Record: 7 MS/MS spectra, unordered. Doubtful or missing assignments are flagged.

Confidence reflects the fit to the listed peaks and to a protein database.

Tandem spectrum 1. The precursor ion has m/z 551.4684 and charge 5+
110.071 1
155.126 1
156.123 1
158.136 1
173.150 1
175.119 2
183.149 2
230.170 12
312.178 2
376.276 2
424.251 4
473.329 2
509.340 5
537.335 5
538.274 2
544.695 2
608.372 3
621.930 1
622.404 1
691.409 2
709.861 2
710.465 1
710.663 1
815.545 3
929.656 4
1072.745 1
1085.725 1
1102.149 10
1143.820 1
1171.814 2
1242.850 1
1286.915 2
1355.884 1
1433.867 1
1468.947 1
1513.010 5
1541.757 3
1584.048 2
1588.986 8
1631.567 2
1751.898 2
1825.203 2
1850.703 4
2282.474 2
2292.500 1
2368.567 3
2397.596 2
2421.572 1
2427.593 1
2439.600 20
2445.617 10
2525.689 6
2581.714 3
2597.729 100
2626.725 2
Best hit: (+229.16)-HGLAT(+79.97)PPLSSTLRSPSHS(+79.97)PEHR (0.15); else (+229.16)-HGLAT(+79.97)PPLSSTLRS(+79.97)PSHSPEHR (0.15); else (+229.16)-HGLATPPLSSTLRS(+79.97)PSHS(+79.97)PEHR (0.15)
Same sequence; the site is what is uncertain.
Matched peaks, taking the likeliest candidate:
110.071 immonium H
175.119 y1
230.170 whole tag
312.178 y2
424.251 b2
509.340 a3
537.335 b3
538.274 y4
608.372 b4
691.409 b5-H3PO4

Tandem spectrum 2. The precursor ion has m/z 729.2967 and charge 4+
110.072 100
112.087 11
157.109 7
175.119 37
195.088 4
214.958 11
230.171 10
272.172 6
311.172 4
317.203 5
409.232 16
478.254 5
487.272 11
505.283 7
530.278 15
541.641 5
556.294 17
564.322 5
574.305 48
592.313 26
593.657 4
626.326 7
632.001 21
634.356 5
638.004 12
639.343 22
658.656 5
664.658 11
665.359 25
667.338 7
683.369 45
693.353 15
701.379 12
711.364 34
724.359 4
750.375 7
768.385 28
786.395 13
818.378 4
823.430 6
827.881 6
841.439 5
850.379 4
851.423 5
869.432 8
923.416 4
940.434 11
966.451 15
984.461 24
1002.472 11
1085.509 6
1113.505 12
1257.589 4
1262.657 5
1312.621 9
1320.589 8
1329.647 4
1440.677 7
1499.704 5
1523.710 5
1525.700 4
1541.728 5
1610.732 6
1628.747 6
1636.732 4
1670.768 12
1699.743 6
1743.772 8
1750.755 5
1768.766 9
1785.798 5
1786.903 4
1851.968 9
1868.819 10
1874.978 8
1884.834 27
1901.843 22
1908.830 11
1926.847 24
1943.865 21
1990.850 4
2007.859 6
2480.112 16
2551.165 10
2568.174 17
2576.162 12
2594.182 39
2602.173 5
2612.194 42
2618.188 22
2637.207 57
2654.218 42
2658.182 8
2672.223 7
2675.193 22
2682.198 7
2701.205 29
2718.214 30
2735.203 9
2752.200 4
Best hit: (+229.16)-STSSHGTDEM(+15.99)ESSS(+79.97)YRDRS(+79.97)PHR (0.25); else (+229.16)-STSSHGTDEM(+15.99)ES(+79.97)SSYRDRS(+79.97)PHR (0.20); else (+229.16)-STSSHGTDEM(+15.99)ESS(+79.97)SYRDRS(+79.97)PHR (0.20); else (+229.16)-STSSHGTDEM(+15.99)ESSSY(+79.97)RDRS(+79.97)PHR (0.15)
Same sequence; the site is what is uncertain.
Matched peaks, taking the likeliest candidate:
110.072 immonium H
112.087 immonium R-NH3
157.109 y1-H2O
175.119 y1
230.171 whole tag
317.203 b1
409.232 y3
478.254 y4-H3PO4
487.272 b3-H2O
505.283 b3
564.322 a4
574.305 b4-H2O
592.313 b4
634.356 y5-H3PO4
711.364 b5-H2O
768.385 b6-H2O
786.395 b6
869.432 b7-H2O
984.461 b8-H2O
1002.472 b8
1113.505 b9-H2O

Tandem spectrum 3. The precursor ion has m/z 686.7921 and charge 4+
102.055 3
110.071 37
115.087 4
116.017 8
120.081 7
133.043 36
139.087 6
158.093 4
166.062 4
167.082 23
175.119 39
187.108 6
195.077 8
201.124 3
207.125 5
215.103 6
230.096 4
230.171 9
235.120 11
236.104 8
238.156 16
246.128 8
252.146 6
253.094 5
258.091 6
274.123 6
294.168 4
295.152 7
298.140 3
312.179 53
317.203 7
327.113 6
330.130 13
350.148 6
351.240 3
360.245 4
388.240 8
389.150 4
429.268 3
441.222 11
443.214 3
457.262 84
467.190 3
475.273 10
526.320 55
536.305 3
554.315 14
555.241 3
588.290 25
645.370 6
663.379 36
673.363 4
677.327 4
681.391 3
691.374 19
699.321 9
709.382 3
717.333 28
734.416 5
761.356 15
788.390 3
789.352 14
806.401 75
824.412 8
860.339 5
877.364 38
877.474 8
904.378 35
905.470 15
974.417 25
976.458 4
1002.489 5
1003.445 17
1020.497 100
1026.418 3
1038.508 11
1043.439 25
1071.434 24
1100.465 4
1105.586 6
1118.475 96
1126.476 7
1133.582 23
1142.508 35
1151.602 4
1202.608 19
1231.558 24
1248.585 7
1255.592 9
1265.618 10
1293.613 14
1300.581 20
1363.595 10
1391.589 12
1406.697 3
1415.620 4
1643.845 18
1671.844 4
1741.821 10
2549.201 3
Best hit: (+229.16)-SAS(+79.97)PHDVDLC(+57.02)LVS(+79.97)PC(+57.02)EFEHR (0.99)
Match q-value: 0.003
Protein: Microtubule-associated protein 1S (MAP1S, Q66K74)
Matched peaks:
102.055 immonium E
110.071 immonium H
120.081 immonium F
133.043 immonium C(cam)
158.093 y1-NH3
175.119 y1
187.108 internal DV-CO
207.125 internal PH-CO
215.103 internal DV
230.096 internal PC(+57.02)-CO
230.171 whole tag
235.120 internal PH
246.128 internal LC(+57.02)-CO
253.094 internal HD
258.091 internal PC(+57.02)
274.123 internal LC(+57.02)
294.168 y2-H2O
295.152 y2-NH3
312.179 y2
317.203 b1
330.130 internal DVD
350.148 internal PHD
360.245 a2
388.240 b2
389.150 internal DLC(+57.02)
441.222 y3
443.214 internal DVDL
457.262 b3-H3PO4
467.190 internal HDVD
554.315 b4-H3PO4
555.241 b3
588.290 y4
677.327 internal PHDVDL
691.374 b5-H3PO4
699.321 y5-H2O
717.333 y5
761.356 a5
789.352 b5
806.401 b6-H3PO4
860.339 y6-NH3
877.364 y6
904.378 b6
905.470 b7-H3PO4
974.417 y7
1003.445 b7
1020.497 b8-H3PO4
1043.439 y8-H3PO4
1100.465 b8-H2O
1118.475 b8
1133.582 b9-H3PO4
1142.508 y9-H3PO4
1231.558 b9
1255.592 y10-H3PO4
1293.613 b10-H3PO4
1363.595 a10
1391.589 b10
1406.697 b11-H3PO4
1415.620 y11-H3PO4

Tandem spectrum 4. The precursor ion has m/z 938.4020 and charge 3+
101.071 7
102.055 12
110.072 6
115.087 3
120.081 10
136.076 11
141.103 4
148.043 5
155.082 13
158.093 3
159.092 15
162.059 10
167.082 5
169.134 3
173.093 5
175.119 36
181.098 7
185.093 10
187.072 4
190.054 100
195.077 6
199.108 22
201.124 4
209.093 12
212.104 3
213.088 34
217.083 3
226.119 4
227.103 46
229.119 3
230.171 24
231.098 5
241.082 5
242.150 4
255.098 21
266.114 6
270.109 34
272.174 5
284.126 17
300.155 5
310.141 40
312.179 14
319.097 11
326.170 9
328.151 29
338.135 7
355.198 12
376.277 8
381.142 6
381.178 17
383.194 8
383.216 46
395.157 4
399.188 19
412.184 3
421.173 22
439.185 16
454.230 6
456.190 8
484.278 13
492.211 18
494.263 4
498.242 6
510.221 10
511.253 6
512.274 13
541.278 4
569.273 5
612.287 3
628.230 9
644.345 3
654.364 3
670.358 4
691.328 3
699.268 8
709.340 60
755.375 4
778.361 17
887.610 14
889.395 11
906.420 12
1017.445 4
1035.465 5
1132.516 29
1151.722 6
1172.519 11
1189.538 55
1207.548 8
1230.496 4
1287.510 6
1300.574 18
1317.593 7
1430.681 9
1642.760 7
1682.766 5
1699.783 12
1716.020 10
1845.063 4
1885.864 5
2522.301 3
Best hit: (+42.01)-M(+15.99)EPETALWGPDLQGPEQS(+79.97)PNDAHR (0.99)
Protein: Zinc finger protein 629 (ZNF629, Q9UEG4)
Matched peaks:
101.071 immonium Q
102.055 immonium E
110.072 immonium H
158.093 y1-NH3
159.092 immonium W
162.059 a1
175.119 y1
190.054 b1
255.098 b2-CH4SO
266.114 internal GPE-H2O
270.109 internal GPD
284.126 internal GPE
310.141 internal PET-H2O
312.179 y2
319.097 b2
326.170 internal PDL
328.151 internal PET
383.194 internal GPDL
383.216 y3
399.188 internal PETA
412.184 internal QGPE
454.230 internal PDLQ
456.190 internal WGPD
498.242 y4
511.253 internal PDLQG
512.274 internal PETAL
612.287 y5
628.230 b5-H2O
691.328 y6-H2O
699.268 b6-H2O
709.340 y6
778.361 y7-H3PO4
906.420 y8-H3PO4
1035.465 y9-H3PO4
1132.516 y10-H3PO4
1189.538 y11-H3PO4
1230.496 y10
1287.510 y11
1317.593 y12-H3PO4
1430.681 y13-H3PO4
1642.760 y15-H3PO4
1699.783 y16-H3PO4
1885.864 y17-H3PO4

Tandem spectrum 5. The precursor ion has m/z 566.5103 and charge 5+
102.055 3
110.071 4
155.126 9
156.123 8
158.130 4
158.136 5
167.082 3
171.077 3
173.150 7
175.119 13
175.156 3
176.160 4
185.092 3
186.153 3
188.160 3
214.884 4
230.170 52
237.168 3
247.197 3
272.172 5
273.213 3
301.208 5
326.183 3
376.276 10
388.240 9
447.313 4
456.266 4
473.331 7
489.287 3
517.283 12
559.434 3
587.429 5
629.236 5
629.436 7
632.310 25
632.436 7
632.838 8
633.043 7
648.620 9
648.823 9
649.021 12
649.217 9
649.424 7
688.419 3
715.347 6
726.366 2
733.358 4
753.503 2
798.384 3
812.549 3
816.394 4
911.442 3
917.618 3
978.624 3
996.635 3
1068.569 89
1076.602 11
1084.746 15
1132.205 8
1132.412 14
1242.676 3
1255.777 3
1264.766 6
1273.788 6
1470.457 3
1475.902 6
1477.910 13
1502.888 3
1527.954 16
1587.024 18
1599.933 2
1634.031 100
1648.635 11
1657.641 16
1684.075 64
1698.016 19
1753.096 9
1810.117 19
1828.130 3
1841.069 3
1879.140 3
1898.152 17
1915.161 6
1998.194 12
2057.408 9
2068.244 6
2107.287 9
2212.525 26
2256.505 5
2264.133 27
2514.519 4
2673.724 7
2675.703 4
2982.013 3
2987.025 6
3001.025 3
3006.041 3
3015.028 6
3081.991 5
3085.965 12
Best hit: (+229.16)-ASEDTTSGS(+79.97)PPK(+229.16)K(+229.16)SSAGPK(+229.16) (0.70); else (+229.16)-ASEDTTS(+79.97)GSPPK(+229.16)K(+229.16)SSAGPK(+229.16) (0.15); else (+229.16)-ASEDTT(+79.97)SGSPPK(+229.16)K(+229.16)SSAGPK(+229.16) (0.10)
Same sequence; the site is what is uncertain.
Protein: Apoptosis inhibitor 5 (API5, Q9BZZ5)
Matched peaks, taking the likeliest candidate:
102.055 immonium E
230.170 whole tag
237.168 y2^2
273.213 a1
301.208 b1
376.276 y1
388.240 b2
473.331 y2
489.287 a3
517.283 b3
632.310 b4
688.419 y5
715.347 b5-H2O
733.358 b5
816.394 b6-H2O
1587.024 y9
1684.075 y10
1753.096 y11-H3PO4
1810.117 y12-H3PO4
1998.194 y14-H3PO4

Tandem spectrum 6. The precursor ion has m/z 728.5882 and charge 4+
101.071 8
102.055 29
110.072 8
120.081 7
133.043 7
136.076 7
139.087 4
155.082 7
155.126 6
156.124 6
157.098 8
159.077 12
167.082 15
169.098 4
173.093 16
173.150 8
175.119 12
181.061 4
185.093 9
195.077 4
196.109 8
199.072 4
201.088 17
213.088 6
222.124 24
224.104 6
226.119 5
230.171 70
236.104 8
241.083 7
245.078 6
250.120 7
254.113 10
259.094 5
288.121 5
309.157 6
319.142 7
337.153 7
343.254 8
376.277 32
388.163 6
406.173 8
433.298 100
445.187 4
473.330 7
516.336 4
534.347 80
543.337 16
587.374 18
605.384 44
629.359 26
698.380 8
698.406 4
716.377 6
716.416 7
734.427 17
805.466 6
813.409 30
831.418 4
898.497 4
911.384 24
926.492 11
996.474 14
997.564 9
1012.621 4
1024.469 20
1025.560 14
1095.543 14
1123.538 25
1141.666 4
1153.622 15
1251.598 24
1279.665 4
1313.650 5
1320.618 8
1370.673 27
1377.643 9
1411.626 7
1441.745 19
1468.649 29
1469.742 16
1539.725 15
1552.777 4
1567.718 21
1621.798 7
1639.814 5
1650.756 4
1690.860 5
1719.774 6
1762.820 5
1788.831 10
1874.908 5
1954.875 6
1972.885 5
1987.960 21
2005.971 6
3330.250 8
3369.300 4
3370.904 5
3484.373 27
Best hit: (+229.16)-RQDS(+79.97)DLVQC(+57.02)GVTS(+79.97)PSSAEATGK(+229.16) (0.60); else (+229.16)-RQDS(+79.97)DLVQC(+57.02)GVTSPS(+79.97)SAEATGK(+229.16) (0.15); else (+229.16)-RQDS(+79.97)DLVQC(+57.02)GVTSPSS(+79.97)AEATGK(+229.16) (0.15); else (+229.16)-RQDS(+79.97)DLVQC(+57.02)GVT(+79.97)SPSSAEATGK(+229.16) (0.10)
Same sequence; the site is what is uncertain.
Protein: Chromobox protein homolog 8 (CBX8, Q9HC52)
Matched peaks, taking the likeliest candidate:
101.071 immonium Q
102.055 immonium E
133.043 immonium C(cam)
155.082 internal AT-H2O
157.098 internal GV
159.077 internal SA
167.082 internal PS-H2O
173.093 internal AT
185.093 internal PS
201.088 internal AE
230.171 whole tag
288.121 internal SAE
376.277 y1
388.163 internal VQC(+57.02)
433.298 y2
445.187 internal VQC(+57.02)G
516.336 y3-H2O
534.347 y3
587.374 y4-H2O
605.384 y4
629.359 b3
698.380 b4-H3PO4
716.416 y5-H2O
734.427 y5
805.466 y6
813.409 b5-H3PO4
911.384 b5
926.492 b6-H3PO4
996.474 a6
1024.469 b6
1025.560 b7-H3PO4
1095.543 a7
1123.538 b7
1153.622 b8-H3PO4
1251.598 b8
1313.650 b9-H3PO4
1370.673 b10-H3PO4
1411.626 b9
1468.649 b10
1469.742 b11-H3PO4
1539.725 a11
1567.718 b11
1650.756 b12-H2O

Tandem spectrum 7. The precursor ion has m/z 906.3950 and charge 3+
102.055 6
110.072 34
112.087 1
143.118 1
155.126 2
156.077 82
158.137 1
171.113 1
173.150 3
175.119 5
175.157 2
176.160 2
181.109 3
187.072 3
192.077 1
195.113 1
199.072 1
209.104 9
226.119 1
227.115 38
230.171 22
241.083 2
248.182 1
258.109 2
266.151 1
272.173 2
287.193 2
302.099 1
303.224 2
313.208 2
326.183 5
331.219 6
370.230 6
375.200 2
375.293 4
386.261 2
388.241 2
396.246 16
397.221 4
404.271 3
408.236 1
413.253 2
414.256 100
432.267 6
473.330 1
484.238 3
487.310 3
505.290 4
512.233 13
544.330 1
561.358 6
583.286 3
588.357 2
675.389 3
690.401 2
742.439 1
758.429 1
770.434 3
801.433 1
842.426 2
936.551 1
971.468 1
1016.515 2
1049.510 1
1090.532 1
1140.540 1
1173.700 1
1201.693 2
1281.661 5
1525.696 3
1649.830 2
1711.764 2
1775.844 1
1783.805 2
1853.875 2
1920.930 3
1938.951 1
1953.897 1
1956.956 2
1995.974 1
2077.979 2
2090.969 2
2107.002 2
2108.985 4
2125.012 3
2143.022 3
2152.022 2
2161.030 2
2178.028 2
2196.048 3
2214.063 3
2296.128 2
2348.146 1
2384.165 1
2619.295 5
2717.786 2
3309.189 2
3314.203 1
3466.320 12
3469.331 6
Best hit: (+229.16)-TT(+79.97)PPPGRPPAPSS(+79.97)EEEDGEAVAH (0.35); else (+229.16)-TT(+79.97)PPPGRPPAPS(+79.97)SEEEDGEAVAH (0.35); else (+229.16)-TTPPPGRPPAPS(+79.97)S(+79.97)EEEDGEAVAH (0.15)
Same sequence; the site is what is uncertain.
Protein: Protein LRATD2 (LRATD2, Q96KN1)
Matched peaks, taking the likeliest candidate:
102.055 immonium E
110.072 immonium H
112.087 immonium R-NH3
143.118 internal AV-CO
156.077 y1
171.113 internal AV
187.072 internal GE
195.113 internal PP
209.104 y2-H2O
227.115 y2
230.171 whole tag
258.109 internal GEA
266.151 internal PPA
302.099 internal EDG
303.224 a1
326.183 y3
331.219 b1
397.221 y4
408.236 internal PPGR
414.256 b2-H3PO4
484.238 a2
505.290 internal PPPGR
512.233 b2
583.286 y6
1016.515 b7
1281.661 b10

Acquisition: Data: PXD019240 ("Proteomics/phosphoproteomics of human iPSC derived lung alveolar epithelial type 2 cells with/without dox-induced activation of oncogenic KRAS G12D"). Biological source: Homo sapiens. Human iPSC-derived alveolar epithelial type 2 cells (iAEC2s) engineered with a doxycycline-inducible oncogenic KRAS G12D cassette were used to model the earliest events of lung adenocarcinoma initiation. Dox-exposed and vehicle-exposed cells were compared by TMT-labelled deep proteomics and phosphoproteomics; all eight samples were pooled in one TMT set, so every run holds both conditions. Cleavage enzyme: trypsin. Tandem mass spectra were obtained on Q Exactive HF-X. Charge deconvolution was applied to those fragments whose charge was readable.